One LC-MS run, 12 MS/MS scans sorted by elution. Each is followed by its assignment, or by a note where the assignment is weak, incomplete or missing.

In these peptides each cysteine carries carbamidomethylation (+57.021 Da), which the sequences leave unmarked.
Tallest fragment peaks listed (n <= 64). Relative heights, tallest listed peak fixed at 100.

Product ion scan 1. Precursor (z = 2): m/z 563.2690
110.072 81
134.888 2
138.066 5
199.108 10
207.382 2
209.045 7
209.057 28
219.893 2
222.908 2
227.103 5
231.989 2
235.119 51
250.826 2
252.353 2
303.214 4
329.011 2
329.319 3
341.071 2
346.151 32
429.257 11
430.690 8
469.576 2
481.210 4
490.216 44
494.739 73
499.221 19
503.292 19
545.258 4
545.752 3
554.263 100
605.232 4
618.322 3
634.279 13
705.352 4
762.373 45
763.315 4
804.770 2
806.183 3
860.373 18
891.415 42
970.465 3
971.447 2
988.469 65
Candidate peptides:
1) HPEGSDAERK [99%]
What each peak is:
- 554.263: precursor-H2O^2
- 110.072: imm H
- 494.739: y9^2
- 988.469: y9
- 235.119: b2
- 762.373: y7
- 490.216: b9^2
- 891.415: y8
- 346.151: b3-H2O
- 503.292: y4
- 199.108: int PE-CO
- 227.103: int PE
- 481.210: b9-H2O^2
- 303.214: y2
- 605.232: b6-H2O
- 705.352: y6
- 970.465: y9-H2O
- 618.322: y5
- 971.447: y9-NH3

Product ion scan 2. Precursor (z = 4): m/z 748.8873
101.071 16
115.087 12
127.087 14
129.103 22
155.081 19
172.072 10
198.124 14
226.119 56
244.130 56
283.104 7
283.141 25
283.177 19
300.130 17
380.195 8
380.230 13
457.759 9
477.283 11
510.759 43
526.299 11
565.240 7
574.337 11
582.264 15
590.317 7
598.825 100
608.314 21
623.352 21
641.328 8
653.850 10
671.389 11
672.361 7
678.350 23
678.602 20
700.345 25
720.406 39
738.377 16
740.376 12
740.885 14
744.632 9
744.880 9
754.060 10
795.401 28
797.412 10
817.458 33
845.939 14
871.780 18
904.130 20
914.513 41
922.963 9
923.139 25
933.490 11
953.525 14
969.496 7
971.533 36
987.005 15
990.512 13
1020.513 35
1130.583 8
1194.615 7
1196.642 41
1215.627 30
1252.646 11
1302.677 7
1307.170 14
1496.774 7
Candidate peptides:
1) PQGPPQQGGNRPQGPPPPGKPQGPPPQGDK [90%]
What each peak is:
- 244.130: y2-H2O
- 226.119: b2
- 510.759: y10^2
- 1020.513: y10
- 795.401: y8
- 283.141: b3
- 923.139: y28^3
- 700.345: b14^2
- 678.350: y27^4
- 129.103: y1-H2O
- 904.130: y27^3
- 678.602: y27^4 M+1
- 283.177: int PGK
- 155.081: int GP
- 871.780: y26^3
- 101.071: imm Q
- 738.377: y7
- 987.005: b20^2
- 582.264: int PQQGGN
- 198.124: a2
- 127.087: int GP-CO
- 1307.170: y26^2
- 380.230: int PPGK
- 740.376: y15-NH3^2
- 574.337: int PPPPGK
- 477.283: int PPPGK
- 754.060: y23^3
- 172.072: int GN
- 744.880: precursor-NH3^4 M+1
- 744.632: precursor-NH3^4
- 922.963: b19^2
- 380.195: b4
- 641.328: y6
- 1130.583: y23^2
- 1302.677: y13
- 1496.774: y15
- 1194.615: y24^2

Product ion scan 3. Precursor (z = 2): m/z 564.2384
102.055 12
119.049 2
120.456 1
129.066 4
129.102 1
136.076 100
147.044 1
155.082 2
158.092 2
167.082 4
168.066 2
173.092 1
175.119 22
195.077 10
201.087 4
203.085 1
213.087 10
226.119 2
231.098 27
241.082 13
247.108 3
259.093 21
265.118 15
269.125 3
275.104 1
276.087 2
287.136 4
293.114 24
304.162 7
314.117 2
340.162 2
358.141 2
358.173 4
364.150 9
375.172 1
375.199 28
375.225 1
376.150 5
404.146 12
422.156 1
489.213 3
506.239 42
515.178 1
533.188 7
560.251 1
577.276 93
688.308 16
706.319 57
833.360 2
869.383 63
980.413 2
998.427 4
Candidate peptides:
1) EQ[Deamidated]YEAMAER [99%]
What each peak is:
- 136.076: imm Y
- 577.276: y5
- 869.383: y7
- 706.319: y6
- 506.239: y4
- 375.199: y3
- 231.098: a2
- 293.114: int Q[Deamidated]Y
- 175.119: y1
- 259.093: b2
- 688.308: y6-H2O
- 265.118: int Q[Deamidated]Y-CO
- 241.082: b2-H2O
- 102.055: a1
- 404.146: b3-H2O
- 364.150: int YEA
- 304.162: y2
- 533.188: b4-H2O
- 201.087: int EA
- 358.173: y3-NH3
- 287.136: y2-NH3
- 998.427: y8
- 489.213: y4-NH3
- 980.413: y8-H2O
- 158.092: y1-NH3
- 203.085: int AM
- 560.251: y5-NH3
- 422.156: b3
- 173.092: int EA-CO

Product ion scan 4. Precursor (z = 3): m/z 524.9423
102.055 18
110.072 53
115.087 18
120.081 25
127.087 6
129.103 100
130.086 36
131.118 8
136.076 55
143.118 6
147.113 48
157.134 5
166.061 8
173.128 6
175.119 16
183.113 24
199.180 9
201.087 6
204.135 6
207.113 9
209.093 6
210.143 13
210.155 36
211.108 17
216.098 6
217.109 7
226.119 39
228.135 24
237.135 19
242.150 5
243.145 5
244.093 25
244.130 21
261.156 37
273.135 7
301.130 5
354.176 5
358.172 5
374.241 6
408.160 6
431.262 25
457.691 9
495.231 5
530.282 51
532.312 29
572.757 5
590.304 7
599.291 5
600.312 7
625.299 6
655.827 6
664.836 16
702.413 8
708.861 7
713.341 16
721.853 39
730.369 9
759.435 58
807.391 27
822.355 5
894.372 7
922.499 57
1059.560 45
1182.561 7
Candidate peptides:
1) LNER[Deamidated]HYGGLTGLNK [90%]
2) LN[Deamidated]ERHYGGLTGLNK [5%]
What each peak is (first sequence):
- 129.103: y1-H2O
- 759.435: y8
- 922.499: y9
- 136.076: imm Y
- 110.072: imm H
- 530.282: y10^2
- 147.113: y1
- 1059.560: y10
- 721.853: y13-NH3^2
- 261.156: y2
- 130.086: y1-NH3
- 532.312: y5
- 244.093: int NE
- 431.262: y4
- 228.135: b2
- 244.130: y2-NH3
- 102.055: imm E
- 211.108: b2-NH3
- 664.836: y12-NH3^2
- 730.369: y13^2
- 702.413: y7
- 600.312: y11-NH3^2
- 273.135: int HY-CO
- 1182.561: b11-NH3
- 374.241: y3
- 216.098: int NE-CO
- 301.130: int HY
- 243.145: y2-H2O

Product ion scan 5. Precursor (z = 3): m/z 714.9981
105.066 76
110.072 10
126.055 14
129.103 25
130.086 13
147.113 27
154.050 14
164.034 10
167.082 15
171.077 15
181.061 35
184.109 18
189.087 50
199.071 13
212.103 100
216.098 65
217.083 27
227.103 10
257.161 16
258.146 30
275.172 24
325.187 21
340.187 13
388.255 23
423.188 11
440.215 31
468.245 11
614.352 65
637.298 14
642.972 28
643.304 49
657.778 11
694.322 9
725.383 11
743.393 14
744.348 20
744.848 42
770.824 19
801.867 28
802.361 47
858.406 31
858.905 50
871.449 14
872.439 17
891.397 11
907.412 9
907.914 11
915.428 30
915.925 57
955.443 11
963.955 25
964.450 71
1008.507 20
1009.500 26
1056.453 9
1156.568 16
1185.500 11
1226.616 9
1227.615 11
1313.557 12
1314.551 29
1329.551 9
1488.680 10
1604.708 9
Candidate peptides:
1) SQPNLDTCAFHEQ[Deamidated]PELQK [99%]
What each peak is:
- 212.103: int PN
- 964.450: y16^2
- 216.098: b2
- 614.352: y5
- 915.925: y15^2
- 189.087: int DT-CO
- 858.905: y14^2
- 643.304: y16^3
- 802.361: y13^2
- 744.848: y12^2
- 440.215: int PNLD
- 258.146: y2-NH3
- 147.113: y1
- 217.083: int DT
- 1009.500: y8
- 129.103: y1-H2O
- 275.172: y2
- 388.255: y3
- 325.187: int PNL
- 184.109: int PN-CO
- 872.439: y7
- 257.161: y2-H2O
- 1156.568: y9
- 637.298: b6-H2O
- 743.393: y6
- 130.086: y1-NH3
- 340.187: int PEL
- 199.071: b2-NH3
- 468.245: int PELQ
- 1227.615: y10
- 725.383: y6-H2O
- 907.914: y15-NH3^2 M+1
- 955.443: y16-H2O^2
- 227.103: int Q[Deamidated]P
- 110.072: imm H
- 1488.680: y12
- 907.412: y15-NH3^2
- 694.322: y11^2

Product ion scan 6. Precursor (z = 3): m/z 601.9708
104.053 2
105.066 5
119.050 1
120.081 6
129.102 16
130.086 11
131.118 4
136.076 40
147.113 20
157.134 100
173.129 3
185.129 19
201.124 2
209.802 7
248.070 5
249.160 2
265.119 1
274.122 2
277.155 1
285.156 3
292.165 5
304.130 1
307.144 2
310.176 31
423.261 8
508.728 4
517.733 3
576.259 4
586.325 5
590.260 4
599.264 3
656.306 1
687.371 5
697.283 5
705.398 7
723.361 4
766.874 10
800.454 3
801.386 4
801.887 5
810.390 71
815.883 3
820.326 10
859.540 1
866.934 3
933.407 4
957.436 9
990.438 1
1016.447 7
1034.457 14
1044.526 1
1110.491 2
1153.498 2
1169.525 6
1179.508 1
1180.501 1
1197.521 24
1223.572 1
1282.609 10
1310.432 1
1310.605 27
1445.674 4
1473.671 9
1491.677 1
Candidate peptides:
1) AISSNMREDITYLYK [99%]
What each peak is:
- 157.134: a2
- 810.390: y13^2
- 136.076: imm Y
- 310.176: y2
- 147.113: y1
- 185.129: b2
- 129.102: y1-H2O
- 130.086: y1-NH3
- 766.874: y12^2
- 423.261: y3
- 801.887: y13-H2O^2 M+1
- 687.371: y5
- 586.325: y4
- 292.165: y2-H2O
- 801.386: y13-H2O^2
- 723.361: y11^2
- 173.129: int IS-CO
- 866.934: y14^2
- 800.454: y6
- 201.124: int IS
- 249.160: int YL-CO
- 104.053: imm M
- 265.119: int TY
- 277.155: int YL
- 1044.526: y8

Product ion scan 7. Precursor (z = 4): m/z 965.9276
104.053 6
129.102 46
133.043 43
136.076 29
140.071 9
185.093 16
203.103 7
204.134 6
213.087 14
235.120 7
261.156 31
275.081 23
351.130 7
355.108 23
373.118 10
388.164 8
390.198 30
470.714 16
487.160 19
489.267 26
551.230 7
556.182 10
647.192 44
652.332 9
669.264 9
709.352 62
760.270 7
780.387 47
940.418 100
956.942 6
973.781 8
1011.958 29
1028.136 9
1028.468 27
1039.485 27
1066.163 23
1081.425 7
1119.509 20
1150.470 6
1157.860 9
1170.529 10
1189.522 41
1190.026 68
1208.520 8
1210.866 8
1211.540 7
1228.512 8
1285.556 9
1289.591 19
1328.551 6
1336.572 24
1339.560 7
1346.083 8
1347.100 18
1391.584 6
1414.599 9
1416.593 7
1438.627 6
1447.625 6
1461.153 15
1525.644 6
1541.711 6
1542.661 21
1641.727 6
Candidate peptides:
1) ETCNCLYNIDAKPEEPHFVQEDMVCAGYVEGGK selected as M+1 [90%]
What each peak is:
- 940.418: y9
- 1190.026: y21^2 M+1
- 709.352: y7
- 780.387: y8
- 129.102: y1-H2O
- 647.192: b5-H2O
- 133.043: imm C(cam)
- 1189.522: y21^2
- 261.156: y3
- 390.198: y4
- 136.076: imm Y
- 1011.958: y18^2
- 1039.485: y10
- 1028.468: y27^3 M+1
- 489.267: y5
- 1336.572: b22-H2O^2
- 275.081: int CN
- 1542.661: y14
- 487.160: b4-H2O
- 470.714: y9^2
- 213.087: b2-H2O
- 373.118: b3-H2O
- 1170.529: y11
- 1028.136: y27^3
- 1414.599: y13
- 652.332: y6
- 1285.556: y12
- 973.781: y26^3
- 388.164: int NCL
- 551.230: int NCLY
- 203.103: a2
- 235.120: int PH
- 760.270: b6-H2O
- 204.134: y2
- 1525.644: y14-NH3
- 104.053: imm M
- 1150.470: b9-H2O
- 1641.727: y15
- 1541.711: y27^2

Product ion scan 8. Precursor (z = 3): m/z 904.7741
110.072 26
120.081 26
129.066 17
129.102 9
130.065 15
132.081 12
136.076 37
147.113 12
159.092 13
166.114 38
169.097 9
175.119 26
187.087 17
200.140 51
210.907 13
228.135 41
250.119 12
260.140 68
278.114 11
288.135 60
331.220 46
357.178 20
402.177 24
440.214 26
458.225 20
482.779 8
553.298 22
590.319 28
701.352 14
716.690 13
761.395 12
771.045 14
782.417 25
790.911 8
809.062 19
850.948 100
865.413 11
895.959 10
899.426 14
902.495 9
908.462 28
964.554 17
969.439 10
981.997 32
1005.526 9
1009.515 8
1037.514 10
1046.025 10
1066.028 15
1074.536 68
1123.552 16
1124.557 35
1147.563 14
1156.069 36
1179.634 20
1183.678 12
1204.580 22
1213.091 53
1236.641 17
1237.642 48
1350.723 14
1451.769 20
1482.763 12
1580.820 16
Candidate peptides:
1) TWNYGQFDHGVLDACLYILDRR [99%]
What each peak is:
- 850.948: y14^2
- 260.140: a2
- 1074.536: y18^2
- 288.135: b2
- 1213.091: y20^2
- 331.220: y2
- 166.114: y2^2
- 136.076: imm Y
- 1156.069: y19^2
- 981.997: y16^2
- 908.462: y15^2
- 590.319: y9^2
- 120.081: imm F
- 110.072: imm H
- 175.119: y1
- 782.417: y13^2
- 402.177: b3
- 1204.580: y20-NH3^2
- 1179.634: y9
- 809.062: y20^3
- 1066.028: y18-NH3^2
- 1147.563: y19-NH3^2
- 771.045: y19^3
- 159.092: imm W
- 250.119: int NY-CO
- 278.114: int NY
- 1046.025: y17^2
- 1037.514: y17-NH3^2

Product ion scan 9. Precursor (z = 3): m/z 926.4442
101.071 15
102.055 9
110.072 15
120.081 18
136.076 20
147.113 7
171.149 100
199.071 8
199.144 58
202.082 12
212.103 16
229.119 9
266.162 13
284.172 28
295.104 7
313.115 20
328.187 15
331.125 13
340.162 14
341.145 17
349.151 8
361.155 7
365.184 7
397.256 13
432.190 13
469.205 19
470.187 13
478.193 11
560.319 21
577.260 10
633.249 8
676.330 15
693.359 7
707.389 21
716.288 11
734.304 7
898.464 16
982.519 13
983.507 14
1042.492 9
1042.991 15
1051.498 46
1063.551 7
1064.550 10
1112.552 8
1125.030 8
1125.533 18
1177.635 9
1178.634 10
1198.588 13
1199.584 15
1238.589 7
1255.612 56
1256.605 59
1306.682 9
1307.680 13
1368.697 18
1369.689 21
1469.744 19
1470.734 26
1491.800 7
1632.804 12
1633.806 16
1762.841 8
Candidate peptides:
1) VVESNFPN[Deamidated]QEYTLGSEFQFYLHK [45%]
2) VVESNFPNQEYTLGSEFQ[Deamidated]FYLHK [25%]
3) VVESNFPNQ[Deamidated]EYTLGSEFQFYLHK [25%]
What each peak is (first sequence):
- 171.149: a2
- 1256.605: y10 M+1
- 199.144: b2
- 1255.612: y10
- 1051.498: y17^2
- 284.172: y2
- 1470.734: y12 M+1
- 560.319: y4
- 707.389: y5
- 1369.689: y11 M+1
- 313.115: int ESN-H2O
- 136.076: imm Y
- 1469.744: y12
- 120.081: imm F
- 1125.533: y18^2 M+1
- 1368.697: y11
- 341.145: int PN[Deamidated]Q
- 1633.806: y13 M+1
- 110.072: imm H
- 1199.584: y9 M+1
- 328.187: b3
- 101.071: imm Q
- 1042.991: y17-NH3^2
- 676.330: b6
- 470.187: int PN[Deamidated]QE
- 982.519: y7
- 397.256: y3
- 266.162: y2-H2O
- 1198.588: y9
- 331.125: int ESN
- 1632.804: y13
- 202.082: int SN
- 478.193: int ESNF
- 229.119: int VE
- 1042.492: y17-H2O^2
- 102.055: imm E
- 1125.030: y18^2
- 633.249: int PN[Deamidated]QEY
- 349.151: int SNF
- 147.113: y1
- 1238.589: y10-NH3
- 734.304: int PN[Deamidated]QEYT

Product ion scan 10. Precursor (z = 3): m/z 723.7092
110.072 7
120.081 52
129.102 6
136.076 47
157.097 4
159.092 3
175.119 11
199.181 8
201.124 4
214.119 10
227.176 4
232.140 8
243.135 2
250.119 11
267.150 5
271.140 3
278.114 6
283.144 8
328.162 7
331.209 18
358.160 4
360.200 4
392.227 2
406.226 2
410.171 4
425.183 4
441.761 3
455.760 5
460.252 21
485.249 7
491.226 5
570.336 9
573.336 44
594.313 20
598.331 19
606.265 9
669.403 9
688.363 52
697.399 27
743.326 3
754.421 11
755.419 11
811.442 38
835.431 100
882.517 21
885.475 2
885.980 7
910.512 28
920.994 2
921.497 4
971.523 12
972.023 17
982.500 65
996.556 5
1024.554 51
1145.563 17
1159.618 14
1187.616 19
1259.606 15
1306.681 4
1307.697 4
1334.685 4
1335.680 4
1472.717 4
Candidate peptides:
1) AREQIVGGVNYFFDIEVGR [99%]
What each peak is:
- 835.431: y7
- 982.500: y8
- 688.363: y6
- 120.081: imm F
- 1024.554: b10
- 136.076: imm Y
- 573.336: y5
- 811.442: b8
- 910.512: b9
- 697.399: b6
- 882.517: a9
- 460.252: y4
- 594.313: b11^2
- 598.331: b5
- 1187.616: b11
- 331.209: y3
- 1145.563: y9
- 1259.606: y10
- 1159.618: a11
- 754.421: b7
- 175.119: y1
- 250.119: int NY-CO
- 214.119: int VN
- 669.403: a6
- 570.336: a5
- 232.140: y2
- 485.249: b4
- 328.162: int GGVN
- 129.102: int VG-CO
- 278.114: int NY
- 455.760: b9^2
- 996.556: a10
- 1335.680: b12 M+1
- 1334.685: b12
- 425.183: int NYF
- 157.097: int VG
- 410.171: int FFD
- 358.160: int DIE
- 1472.717: y13
- 271.140: int GVN
- 406.226: b8^2
- 243.135: int IE

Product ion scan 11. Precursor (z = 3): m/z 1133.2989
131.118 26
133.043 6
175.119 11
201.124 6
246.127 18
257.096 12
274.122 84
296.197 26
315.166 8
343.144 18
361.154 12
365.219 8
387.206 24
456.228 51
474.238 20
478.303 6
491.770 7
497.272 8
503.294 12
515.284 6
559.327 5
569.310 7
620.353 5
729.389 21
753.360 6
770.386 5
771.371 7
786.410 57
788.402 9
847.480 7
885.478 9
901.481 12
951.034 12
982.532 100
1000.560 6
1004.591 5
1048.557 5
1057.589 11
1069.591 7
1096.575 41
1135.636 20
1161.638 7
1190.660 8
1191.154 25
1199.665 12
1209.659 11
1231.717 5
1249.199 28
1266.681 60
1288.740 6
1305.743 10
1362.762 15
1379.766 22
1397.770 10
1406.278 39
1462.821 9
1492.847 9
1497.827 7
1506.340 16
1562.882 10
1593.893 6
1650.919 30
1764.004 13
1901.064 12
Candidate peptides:
1) LCLSISNLVQGVNVHLGTLIGLNPVGPESQIR [99%]
What each peak is:
- 982.532: y9
- 274.122: b2
- 1266.681: y12
- 786.410: y7
- 456.228: b4-H2O
- 1096.575: y10
- 1406.278: y27^2
- 1650.919: y16
- 1249.199: y24^2
- 1191.154: y23-NH3^2
- 387.206: b3
- 1379.766: y13
- 729.389: y6
- 1135.636: y22^2
- 474.238: b4
- 343.144: int CLS-H2O
- 246.127: a2
- 1506.340: y29^2
- 1362.762: y26^2
- 1764.004: y17
- 1199.665: y23^2
- 503.294: y4
- 901.481: b8
- 361.154: int CLS
- 951.034: y18^2
- 1901.064: y18
- 175.119: y1
- 1209.659: y11
- 1057.589: y20^2
- 1397.770: y27-NH3^2
- 1562.882: y30^2
- 1305.743: y25^2
- 1462.821: y28^2
- 1492.847: y14
- 885.478: y8
- 788.402: b7
- 315.166: int ISN
- 1190.660: y23-H2O^2
- 491.770: y9^2
- 569.310: b5-H2O
- 771.371: b7-NH3
- 201.124: int LS
- 1593.893: y15
- 133.043: imm C(cam)
- 770.386: b7-H2O

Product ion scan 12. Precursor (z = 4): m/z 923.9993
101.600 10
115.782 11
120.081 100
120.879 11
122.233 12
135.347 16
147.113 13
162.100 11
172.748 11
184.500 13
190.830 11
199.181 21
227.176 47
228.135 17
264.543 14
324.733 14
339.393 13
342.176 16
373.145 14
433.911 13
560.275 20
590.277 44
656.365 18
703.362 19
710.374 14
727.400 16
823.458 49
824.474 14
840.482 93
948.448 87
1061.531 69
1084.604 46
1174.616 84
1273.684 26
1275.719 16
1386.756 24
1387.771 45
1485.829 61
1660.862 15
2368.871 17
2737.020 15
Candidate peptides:
1) ILLNTDVAPFISDFTAFQNVVLVLLNMLDNVDK selected as M+1 [90%]
What each peak is:
- 120.081: imm F
- 840.482: b8
- 948.448: y8
- 1174.616: y10
- 1061.531: y9
- 1485.829: y13
- 823.458: b8-NH3
- 227.176: b2
- 1084.604: b10
- 1387.771: y12 M+1
- 590.277: y5
- 1273.684: y11
- 1386.756: y12
- 199.181: a2
- 560.275: int PFISD
- 703.362: y6
- 228.135: int LN
- 342.176: int QNV
- 147.113: y1

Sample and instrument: Sample source (organism): Homo sapiens. Recorded for this sample: material: stimulated saliva; extract: LysC and trypsin digest; method: nano-LC C18 reversed phase, Q Exactive HF, top12 DDA HCD. The proteins had been digested by trypsin. Fragmentation used: HCD.